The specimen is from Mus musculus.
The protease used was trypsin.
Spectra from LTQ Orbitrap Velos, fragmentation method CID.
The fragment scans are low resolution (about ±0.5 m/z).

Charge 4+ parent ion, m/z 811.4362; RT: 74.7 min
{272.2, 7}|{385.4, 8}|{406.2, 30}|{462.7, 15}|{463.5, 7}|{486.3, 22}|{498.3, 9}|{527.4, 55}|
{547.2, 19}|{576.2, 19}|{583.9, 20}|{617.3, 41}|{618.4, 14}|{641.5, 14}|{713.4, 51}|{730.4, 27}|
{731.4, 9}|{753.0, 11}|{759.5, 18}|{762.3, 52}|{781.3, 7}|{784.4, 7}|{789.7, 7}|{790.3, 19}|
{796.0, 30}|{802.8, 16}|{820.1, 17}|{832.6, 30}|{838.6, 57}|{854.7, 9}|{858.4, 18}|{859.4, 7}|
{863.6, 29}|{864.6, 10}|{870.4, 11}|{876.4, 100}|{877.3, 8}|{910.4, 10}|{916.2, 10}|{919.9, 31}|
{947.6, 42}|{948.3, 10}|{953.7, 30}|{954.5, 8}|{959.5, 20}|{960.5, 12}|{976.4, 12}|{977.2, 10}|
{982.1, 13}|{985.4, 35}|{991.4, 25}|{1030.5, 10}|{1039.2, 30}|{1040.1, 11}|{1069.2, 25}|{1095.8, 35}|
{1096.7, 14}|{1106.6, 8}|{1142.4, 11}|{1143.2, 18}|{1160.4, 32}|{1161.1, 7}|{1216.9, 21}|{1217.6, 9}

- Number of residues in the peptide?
  It has 24 residues.

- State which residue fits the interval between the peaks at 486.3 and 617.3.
  A gap of 131.0 fits methionine (M), residue mass 131.0.

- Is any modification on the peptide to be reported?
  Yes, as follows: a TMT 6/10/11-plex tag on the N-terminus and a TMT 6/10/11-plex tag on K10.

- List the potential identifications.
  (+229.16)-MHQGQLEIDK(+229.16)SPEGQFTQLMTLPR (confidence 99%)

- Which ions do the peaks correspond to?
  876.4 b19+++, 838.6 b18+++, 527.4 b7++, 762.3 b16+++, 713.4 b15+++ or y6-NH3+, 617.3 y5+, 1095.8 y17++, 1160.4 y18++, 919.9 b20+++, 796.0 b17+++, 953.7 b21+++, 406.2 b5++, 1039.2 y16++, 863.6 b11++, 730.4 y6+, 1069.2 b15++, 991.4 b22+++, 486.3 y4+, 1216.9 y19++, 959.5 y8+, 583.9 b8++, 759.5 y13++, 858.4 y7+, 820.1 b10++, 802.8 y14++, 462.7 b6++, 618.4 y5+ iso1, 641.5 b9++, 976.4 b13++, 960.5 y8+ iso1, 498.3 b2+, 731.4 y6+ iso1, 1106.6 y9+, 385.4 y3+, 859.4 y7+ iso1, 272.2 y2+

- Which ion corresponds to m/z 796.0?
  At m/z 796.0 the ion is b17+++, which denotes the first 17 residues (MHQGQLEIDKSPEGQFT), charge 3+.

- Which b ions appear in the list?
  b2, b5, b6, b7, b8, b9, b10, b11, b13, b15, b16, b17, b18, b19, b20, b21 and b22.